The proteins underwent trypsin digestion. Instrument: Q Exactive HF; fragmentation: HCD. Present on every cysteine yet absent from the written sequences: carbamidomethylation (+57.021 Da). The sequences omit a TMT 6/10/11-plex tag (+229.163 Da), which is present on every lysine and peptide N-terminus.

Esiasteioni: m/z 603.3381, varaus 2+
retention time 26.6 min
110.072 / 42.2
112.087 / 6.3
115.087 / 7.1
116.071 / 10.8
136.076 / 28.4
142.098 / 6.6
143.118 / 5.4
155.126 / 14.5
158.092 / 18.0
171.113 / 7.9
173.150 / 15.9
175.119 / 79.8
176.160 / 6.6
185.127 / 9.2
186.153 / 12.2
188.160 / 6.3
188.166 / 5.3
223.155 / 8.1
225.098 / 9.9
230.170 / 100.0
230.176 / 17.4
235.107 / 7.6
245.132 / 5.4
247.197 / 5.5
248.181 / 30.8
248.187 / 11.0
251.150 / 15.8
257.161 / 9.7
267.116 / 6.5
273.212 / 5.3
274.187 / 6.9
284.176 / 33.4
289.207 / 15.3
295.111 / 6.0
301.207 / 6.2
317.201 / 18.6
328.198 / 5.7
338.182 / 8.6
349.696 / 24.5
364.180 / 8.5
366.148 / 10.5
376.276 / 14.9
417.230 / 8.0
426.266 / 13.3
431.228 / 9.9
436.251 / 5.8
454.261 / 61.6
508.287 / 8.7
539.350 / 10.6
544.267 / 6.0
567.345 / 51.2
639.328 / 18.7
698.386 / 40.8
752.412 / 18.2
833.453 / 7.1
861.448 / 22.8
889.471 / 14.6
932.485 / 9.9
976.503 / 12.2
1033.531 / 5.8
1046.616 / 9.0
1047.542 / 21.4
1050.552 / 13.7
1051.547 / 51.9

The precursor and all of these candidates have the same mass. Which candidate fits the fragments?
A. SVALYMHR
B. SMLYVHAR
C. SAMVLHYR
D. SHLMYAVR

D fits best. How many b and y ions match? 3 for A, 3 for B, 4 for C and 14 for D.

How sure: 99%
Fragment ions:
H immonium: 110.072
R-NH3 immonium: 112.087
Y immonium: 136.076
internal AV-CO: 143.118
y1-NH3: 158.092
internal AV: 171.113
y1: 175.119
internal HL-CO: 223.155
cleaved tag: 230.170
internal YA: 235.107
internal LM: 245.132
internal HL: 251.150
y2-NH3: 257.161
internal MY-CO: 267.116
y2: 274.187
a1: 289.207
internal MY: 295.111
b1: 317.201
y3-NH3: 328.198
b4++: 349.696
internal MYA: 366.148
a2: 426.266
b5++: 431.228
b2-H2O: 436.251
b2: 454.261
y4: 508.287
a3: 539.350
b3: 567.345
y5: 639.328
b4: 698.386
y6: 752.412
a5: 833.453
b5: 861.448
y7: 889.471
b6: 932.485